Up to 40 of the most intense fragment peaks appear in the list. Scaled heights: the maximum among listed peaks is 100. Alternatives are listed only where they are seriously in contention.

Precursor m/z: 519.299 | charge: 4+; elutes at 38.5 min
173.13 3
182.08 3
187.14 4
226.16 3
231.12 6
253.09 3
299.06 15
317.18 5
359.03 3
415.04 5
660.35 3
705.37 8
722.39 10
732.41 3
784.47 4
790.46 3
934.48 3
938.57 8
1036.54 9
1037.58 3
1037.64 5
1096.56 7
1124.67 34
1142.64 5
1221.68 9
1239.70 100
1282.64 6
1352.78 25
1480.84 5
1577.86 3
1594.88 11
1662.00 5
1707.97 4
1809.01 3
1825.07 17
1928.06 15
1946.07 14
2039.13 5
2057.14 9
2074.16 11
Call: KHTLNQIDSVKVWPRRP - firm
Modified residues: none
Chemical formula: C93H152N30O24
Monoisotopic mass: 2073.1596 Da
Matched intensity: 68%
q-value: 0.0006
Organism: Bos taurus
Precursor neutral mass: 2073.167 Da
Order taken from the database: K11-P17
Peak labels:
173.13 3 unknown
182.08 3 unknown
187.14 4 unknown
226.16 3 unknown
231.12 6 unknown
253.09 3 unknown
299.06 15 unknown
317.18 5 unknown
359.03 3 unknown
415.04 5 unknown
660.35 3 unknown
705.37 8 b6-NH3
722.39 10 b6
732.41 3 y12-NH3(2+)
784.47 4 unknown
790.46 3 unknown
934.48 3 unknown
938.57 8 y7
1036.54 9 unknown
1037.58 3 p(2+)
1037.64 5 y8
1096.56 7 unknown
1124.67 34 y9
1142.64 5 unknown
1221.68 9 y10-H2O
1239.70 100 y10
1282.64 6 unknown
1352.78 25 y11
1480.84 5 y12
1577.86 3 y13-NH3
1594.88 11 y13
1662.00 5 unknown
1707.97 4 y14
1809.01 3 y15
1825.07 17 unknown
1928.06 15 y16-H2O
1946.07 14 y16
2039.13 5 unknown
2057.14 9 unknown
2074.16 11 p

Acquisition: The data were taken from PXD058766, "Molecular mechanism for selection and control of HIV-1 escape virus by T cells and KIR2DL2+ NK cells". Species listed for the study: Homo sapiens and Human immunodeficiency virus 1. The sample: strain: CD4.221-C*12:02; material: B lymphoblastoid cells; treatment: HIV-1 NL4-3 PolV472A infection; genotype: virus Pol V472A mutant; time: 3 days post infection; extract: HLA class I peptides (W6/32 immunoprecipitation); fraction: even fraction pool. Protease digestion: not performed. The spectra were recorded on Q Exactive HF.